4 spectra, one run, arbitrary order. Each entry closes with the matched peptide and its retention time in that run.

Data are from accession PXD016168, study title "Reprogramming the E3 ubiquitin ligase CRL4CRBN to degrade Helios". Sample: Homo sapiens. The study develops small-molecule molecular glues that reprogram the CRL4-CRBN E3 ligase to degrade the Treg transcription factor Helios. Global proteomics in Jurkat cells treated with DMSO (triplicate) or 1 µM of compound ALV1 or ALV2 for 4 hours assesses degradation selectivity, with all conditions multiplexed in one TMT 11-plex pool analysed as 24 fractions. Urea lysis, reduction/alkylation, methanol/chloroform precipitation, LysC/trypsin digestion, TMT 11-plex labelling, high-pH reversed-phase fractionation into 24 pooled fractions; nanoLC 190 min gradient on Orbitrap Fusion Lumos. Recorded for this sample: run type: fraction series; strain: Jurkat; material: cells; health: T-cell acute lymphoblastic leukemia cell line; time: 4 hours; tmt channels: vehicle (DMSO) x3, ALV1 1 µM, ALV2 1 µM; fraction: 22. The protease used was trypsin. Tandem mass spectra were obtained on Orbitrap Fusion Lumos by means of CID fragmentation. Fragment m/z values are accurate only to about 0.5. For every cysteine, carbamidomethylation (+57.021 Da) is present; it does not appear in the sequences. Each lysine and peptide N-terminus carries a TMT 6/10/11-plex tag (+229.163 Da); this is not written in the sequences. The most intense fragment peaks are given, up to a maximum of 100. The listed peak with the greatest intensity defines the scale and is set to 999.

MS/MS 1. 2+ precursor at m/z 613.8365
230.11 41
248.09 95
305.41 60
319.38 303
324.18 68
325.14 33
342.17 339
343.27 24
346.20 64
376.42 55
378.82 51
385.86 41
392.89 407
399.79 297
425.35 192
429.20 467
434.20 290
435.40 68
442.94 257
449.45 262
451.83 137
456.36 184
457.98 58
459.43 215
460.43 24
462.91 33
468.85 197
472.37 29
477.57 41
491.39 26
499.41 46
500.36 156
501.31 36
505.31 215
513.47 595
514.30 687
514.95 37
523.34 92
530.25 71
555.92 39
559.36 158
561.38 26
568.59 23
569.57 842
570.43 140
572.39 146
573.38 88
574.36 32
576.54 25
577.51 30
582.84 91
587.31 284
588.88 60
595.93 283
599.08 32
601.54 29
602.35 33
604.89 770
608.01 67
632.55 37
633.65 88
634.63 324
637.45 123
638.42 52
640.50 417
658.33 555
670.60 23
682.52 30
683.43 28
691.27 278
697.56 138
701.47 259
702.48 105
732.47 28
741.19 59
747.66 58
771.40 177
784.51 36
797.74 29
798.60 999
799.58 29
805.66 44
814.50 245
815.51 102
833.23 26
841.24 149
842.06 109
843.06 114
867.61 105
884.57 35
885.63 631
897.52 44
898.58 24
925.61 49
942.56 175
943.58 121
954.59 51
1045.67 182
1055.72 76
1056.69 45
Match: LIIAGTSCY - very strong
Interpreted peaks:
324.18  y2-H2O
342.17  y2
429.20  y3
456.36  b2
530.25  y4
569.57  b3
570.43  b3 M+1
587.31  y5
604.89  parent-H2O++
640.50  b4
658.33  y6
697.56  b5
771.40  y7
798.60  b6
799.58  b6 M+1
867.61  b7-H2O
884.57  y8
885.63  b7
1045.67  b8
tR = 141.9 min

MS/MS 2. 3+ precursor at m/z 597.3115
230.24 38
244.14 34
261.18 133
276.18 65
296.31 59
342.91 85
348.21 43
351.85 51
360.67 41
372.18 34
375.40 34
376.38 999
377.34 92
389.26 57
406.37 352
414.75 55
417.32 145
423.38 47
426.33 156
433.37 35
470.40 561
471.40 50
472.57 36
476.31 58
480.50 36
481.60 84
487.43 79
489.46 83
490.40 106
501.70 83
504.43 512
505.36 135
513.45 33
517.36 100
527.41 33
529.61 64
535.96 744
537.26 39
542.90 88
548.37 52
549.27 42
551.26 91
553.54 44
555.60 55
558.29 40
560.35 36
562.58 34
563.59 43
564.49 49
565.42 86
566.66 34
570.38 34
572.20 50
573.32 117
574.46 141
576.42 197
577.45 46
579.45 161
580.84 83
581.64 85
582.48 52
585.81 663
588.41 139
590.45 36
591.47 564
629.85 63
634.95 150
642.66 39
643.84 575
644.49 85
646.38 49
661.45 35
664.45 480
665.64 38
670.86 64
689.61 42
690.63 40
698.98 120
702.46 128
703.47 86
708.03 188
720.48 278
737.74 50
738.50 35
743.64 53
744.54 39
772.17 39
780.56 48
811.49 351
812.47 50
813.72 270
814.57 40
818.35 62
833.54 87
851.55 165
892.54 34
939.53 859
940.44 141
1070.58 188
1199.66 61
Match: SAEFFQMESQK - very strong
Interpreted peaks:
376.38  y1
377.34  y1 M+1
406.37  b5++
417.32  y5-H2O++
426.33  y5++
470.40  b6++
487.43  y2-NH3
489.46  a3
490.40  y6++
504.43  y2
505.36  y2 M+1
517.36  b3
535.96  b7++
574.46  y3-NH3
591.47  y3
634.95  b9-H2O++
643.84  b9++
664.45  b4
665.64  b4 M+1
698.98  b10-H2O++
708.03  b10++
720.48  y4
811.49  b5
812.47  b5 M+1
833.54  y5-H2O
851.55  y5
939.53  b6
940.44  b6 M+1
1070.58  b7
1199.66  b8
tR = 109.6 min

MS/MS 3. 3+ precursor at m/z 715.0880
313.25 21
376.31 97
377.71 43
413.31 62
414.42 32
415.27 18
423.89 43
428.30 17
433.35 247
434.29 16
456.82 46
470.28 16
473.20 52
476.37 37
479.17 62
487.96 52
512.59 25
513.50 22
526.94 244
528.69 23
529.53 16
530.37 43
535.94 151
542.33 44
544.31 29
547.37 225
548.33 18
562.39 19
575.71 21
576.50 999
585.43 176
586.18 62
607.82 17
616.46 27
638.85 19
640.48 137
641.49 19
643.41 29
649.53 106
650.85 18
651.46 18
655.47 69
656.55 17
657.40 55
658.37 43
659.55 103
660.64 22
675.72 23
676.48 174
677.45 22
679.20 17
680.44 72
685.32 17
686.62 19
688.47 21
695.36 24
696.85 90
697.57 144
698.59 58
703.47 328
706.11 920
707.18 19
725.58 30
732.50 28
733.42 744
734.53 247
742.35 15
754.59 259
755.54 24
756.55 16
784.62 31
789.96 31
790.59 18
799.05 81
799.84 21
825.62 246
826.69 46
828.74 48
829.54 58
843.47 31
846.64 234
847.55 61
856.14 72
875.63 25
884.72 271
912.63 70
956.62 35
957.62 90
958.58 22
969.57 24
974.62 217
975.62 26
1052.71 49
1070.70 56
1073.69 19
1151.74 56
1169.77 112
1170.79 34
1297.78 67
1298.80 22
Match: ALQLVASGTVQLGENGK - very strong
Interpreted peaks:
376.31  y1
433.35  y2
434.29  y2 M+1
526.94  b9-H2O++
530.37  y3-NH3
535.94  b9++
542.33  b3
547.37  y3
548.33  y3 M+1
576.50  b10-H2O++
585.43  b10++
616.46  y10++
640.48  b11-H2O++
649.53  b11++
655.47  b4
656.55  b4 M+1
676.48  y4
677.45  y4 M+1
706.11  b12++
733.42  y5
754.59  b5
755.54  b5 M+1
799.05  b14++
825.62  b6
826.69  b6 M+1
829.54  y6-NH3
846.64  y6
847.55  y6 M+1
856.14  b15++
884.72  b16++
912.63  b7
956.62  y7-H2O
957.62  y7-NH3
958.58  y7-NH3 M+1
969.57  b8
974.62  y7
975.62  y7 M+1
1052.71  b9-H2O
1070.70  b9
1073.69  y8
1151.74  b10-H2O
1169.77  b10
1170.79  b10 M+1
1297.78  b11
1298.80  b11 M+1
tR = 151.9 min

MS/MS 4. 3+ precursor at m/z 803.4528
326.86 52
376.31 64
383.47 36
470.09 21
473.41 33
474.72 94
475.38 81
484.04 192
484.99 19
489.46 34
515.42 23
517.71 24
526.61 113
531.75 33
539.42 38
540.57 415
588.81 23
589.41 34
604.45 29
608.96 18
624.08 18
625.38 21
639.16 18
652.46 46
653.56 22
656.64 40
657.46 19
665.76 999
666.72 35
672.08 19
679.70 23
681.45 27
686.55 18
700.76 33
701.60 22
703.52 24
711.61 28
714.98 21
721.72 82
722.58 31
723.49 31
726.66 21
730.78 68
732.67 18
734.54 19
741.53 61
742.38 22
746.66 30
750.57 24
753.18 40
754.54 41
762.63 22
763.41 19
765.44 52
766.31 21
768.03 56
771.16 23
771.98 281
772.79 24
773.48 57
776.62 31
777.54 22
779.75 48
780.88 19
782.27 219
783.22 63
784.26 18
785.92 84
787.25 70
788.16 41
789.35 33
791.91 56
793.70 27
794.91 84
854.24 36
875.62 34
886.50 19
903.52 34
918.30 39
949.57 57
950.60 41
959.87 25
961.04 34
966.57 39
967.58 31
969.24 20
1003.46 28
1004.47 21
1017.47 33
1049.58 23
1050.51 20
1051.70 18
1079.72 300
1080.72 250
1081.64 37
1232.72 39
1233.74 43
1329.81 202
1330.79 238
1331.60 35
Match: ATLHLSNIPPSVSEEDLK - very strong
Interpreted peaks:
376.31  y1
475.38  y6++
484.04  b7++
489.46  y2
515.42  b3
540.57  b8++
604.45  y3
652.46  b4
653.56  b4 M+1
665.76  y10++
721.72  b12-H2O++ or y11++
966.57  b7
1079.72  b8
1080.72  b8 M+1
1232.72  y9
1329.81  y10
tR = 124.4 min